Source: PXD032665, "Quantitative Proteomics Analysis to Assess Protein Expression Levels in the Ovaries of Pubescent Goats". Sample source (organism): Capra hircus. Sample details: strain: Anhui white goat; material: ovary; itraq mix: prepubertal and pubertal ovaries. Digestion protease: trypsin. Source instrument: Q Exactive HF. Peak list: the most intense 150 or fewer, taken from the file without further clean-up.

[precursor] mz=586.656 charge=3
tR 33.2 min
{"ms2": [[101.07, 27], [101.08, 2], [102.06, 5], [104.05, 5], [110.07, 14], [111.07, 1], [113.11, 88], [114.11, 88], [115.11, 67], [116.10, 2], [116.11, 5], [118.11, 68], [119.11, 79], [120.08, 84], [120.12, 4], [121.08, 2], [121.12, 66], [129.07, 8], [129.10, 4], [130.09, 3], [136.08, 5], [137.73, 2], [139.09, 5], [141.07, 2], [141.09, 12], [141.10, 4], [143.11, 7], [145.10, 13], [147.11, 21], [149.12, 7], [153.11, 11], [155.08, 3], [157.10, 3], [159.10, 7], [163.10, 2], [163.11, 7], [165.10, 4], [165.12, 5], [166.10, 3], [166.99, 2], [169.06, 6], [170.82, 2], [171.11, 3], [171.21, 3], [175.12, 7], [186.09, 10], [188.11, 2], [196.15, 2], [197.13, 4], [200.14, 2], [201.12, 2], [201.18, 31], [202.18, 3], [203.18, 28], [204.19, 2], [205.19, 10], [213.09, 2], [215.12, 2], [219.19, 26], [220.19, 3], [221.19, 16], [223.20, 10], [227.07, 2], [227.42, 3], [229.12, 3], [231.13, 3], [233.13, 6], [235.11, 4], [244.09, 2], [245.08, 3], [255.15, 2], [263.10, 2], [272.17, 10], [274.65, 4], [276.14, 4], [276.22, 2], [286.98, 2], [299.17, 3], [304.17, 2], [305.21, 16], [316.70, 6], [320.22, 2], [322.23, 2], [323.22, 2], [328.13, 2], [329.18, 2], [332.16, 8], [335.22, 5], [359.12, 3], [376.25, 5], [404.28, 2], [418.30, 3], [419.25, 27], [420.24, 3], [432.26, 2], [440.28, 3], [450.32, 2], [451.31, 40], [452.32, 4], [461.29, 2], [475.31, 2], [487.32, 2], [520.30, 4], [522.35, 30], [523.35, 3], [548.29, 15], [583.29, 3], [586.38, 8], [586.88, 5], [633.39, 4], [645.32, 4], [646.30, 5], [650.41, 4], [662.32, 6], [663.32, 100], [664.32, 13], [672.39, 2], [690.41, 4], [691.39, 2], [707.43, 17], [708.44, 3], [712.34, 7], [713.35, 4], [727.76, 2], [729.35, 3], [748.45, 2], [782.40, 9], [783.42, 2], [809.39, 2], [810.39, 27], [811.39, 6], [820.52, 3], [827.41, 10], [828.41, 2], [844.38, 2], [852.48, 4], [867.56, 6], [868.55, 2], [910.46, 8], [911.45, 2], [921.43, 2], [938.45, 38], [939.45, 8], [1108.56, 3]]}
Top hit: (itraq8)-NEDFQIGQAK(itraq8)
Reliability: very high, 99%
Alternative assignments: none
Molecular formula: C63[13C]14H124N20[15N]2O24 | Theoretical neutral mass: 1756.9569 Da | Explained intensity: 59% | Backbone bonds with an ion: 9 of 9 | Protein match: Transketolase (TKT, A0A8C2SJN3) | Protein positions: 484-493 | Neutral mass: 1756.946 Da | Peptide ends: one end was not made by the enzyme | Residues whose order the peaks leave open: none
Assigned peaks:
mz,ion
101.07,immonium Q
102.06,immonium E
113.11,tag reporter
114.11,tag reporter
115.11,tag reporter
116.11,tag reporter
118.11,tag reporter
119.11,tag reporter
120.12,tag reporter
121.12,tag reporter
299.17,int(QIG)
305.21,intact tag
419.25,b1
451.31,y1
452.32,y1 isotope
520.30,a2
522.35,y2
523.35,y2 isotope
548.29,b2
633.39,y3-NH3
645.32,b3-H2O
646.30,b3-NH3
650.41,y3
663.32,b3
664.32,b3 isotope
690.41,y4-NH3
707.43,y4
708.44,y4 isotope
782.40,a4
810.39,b4
811.39,b4 isotope
820.52,y5
910.46,a5
938.45,b5
939.45,b5 isotope
1108.56,b7